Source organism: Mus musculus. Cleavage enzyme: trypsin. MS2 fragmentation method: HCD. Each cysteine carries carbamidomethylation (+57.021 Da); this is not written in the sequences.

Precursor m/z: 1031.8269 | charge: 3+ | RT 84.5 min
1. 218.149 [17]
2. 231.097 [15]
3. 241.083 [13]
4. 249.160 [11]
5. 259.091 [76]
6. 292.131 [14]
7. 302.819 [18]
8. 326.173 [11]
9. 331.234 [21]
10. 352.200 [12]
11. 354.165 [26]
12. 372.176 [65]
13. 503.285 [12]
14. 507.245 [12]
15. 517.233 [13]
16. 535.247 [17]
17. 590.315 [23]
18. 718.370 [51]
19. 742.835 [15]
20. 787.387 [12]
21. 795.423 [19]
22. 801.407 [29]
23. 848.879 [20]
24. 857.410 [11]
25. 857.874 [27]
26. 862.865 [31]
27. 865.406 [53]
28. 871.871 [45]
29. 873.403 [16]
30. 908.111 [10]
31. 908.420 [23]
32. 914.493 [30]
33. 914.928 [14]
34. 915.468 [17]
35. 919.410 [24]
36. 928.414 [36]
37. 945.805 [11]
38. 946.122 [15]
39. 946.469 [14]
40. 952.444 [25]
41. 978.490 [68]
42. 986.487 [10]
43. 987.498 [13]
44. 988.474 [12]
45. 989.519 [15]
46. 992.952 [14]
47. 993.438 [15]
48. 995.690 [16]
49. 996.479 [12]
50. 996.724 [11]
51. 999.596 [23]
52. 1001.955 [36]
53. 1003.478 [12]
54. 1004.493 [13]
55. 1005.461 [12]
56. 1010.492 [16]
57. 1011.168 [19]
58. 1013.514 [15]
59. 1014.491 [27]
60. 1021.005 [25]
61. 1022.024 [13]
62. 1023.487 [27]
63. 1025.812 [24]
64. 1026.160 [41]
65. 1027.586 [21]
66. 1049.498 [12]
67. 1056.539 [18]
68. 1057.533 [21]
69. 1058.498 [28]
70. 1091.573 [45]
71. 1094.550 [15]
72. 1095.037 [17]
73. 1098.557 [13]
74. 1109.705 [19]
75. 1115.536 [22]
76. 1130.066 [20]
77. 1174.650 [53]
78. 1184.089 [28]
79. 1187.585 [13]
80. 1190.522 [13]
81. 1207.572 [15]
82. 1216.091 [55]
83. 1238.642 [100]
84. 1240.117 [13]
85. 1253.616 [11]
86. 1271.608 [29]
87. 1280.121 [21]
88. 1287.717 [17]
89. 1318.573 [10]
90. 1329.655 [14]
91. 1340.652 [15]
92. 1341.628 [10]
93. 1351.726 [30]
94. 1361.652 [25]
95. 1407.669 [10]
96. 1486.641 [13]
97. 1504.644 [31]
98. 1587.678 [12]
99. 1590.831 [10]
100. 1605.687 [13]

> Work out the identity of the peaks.
218.149 (y2 +AK) | 331.234 (y3 +L) | 503.285 (y5 +GD) | 590.315 (y6 +S) | 718.370 (y8 +GA) | 865.406 (y9 +M[Oxidation]) | 978.490 (y10 +I) | 1091.573 (y11 +I) | 1238.642 (y12 +F) | 1351.726 (y13 +I) | 795.423 (y15 2+ +TH) | 1021.005 (y19 2+) | 1094.550 (y20 2+ +F) | 1130.066 (y21 2+ +A) | 1187.585 (y22 2+ +D) | 1216.091 (y23 2+ +G) | 1280.121 (y24 2+ +Q) | 1361.652 (y25 2+ +Y) | 259.091 (b2 +EE) | 372.176 (b3 +L) | 535.247 (b4 +Y) | 1190.522 (b10) | 1318.573 (b11 +Q) | 1504.644 (b13 +AD) | 1605.687 (b14 +T) | 871.871 (b15 2+ +H) | 928.414 (b16 2+ +I) | 1001.955 (b17 2+ +F) | 1058.498 (b18 2+ +I) | 801.407 (y9-CH4SO) | 914.493 (y10-CH4SO) | 1027.586 (y11-CH4SO) | 1174.650 (y12-CH4SO) | 1184.089 (y23-CH4SO 2+) | 1207.572 (y23-NH3 2+) | 1271.608 (y24-NH3 2+) | 1329.655 (y25-CH4SO 2+) | 241.083 (b2-H2O) | 354.165 (b3-H2O) | 517.233 (b4-H2O) | 1486.641 (b13-H2O) | 1587.678 (b14-H2O) | 862.865 (b15-H2O 2+) | 919.410 (b16-H2O 2+) | 992.952 (b17-H2O 2+) | 993.438 (b17-NH3 2+) | 1049.498 (b18-H2O 2+) | 231.097 (a2) | 507.245 (a4) | 1010.492 (precursor-CH4SO 3+) | 1025.812 (precursor-H2O 3+) | 1026.160 (precursor-NH3 3+) | 292.131 (int(YQ)) | 352.200 (int(THI))

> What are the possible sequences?
EELYQGDAFHQADTHIFIIM[Oxidation]GASGDLAK
Certainty: confident, 99%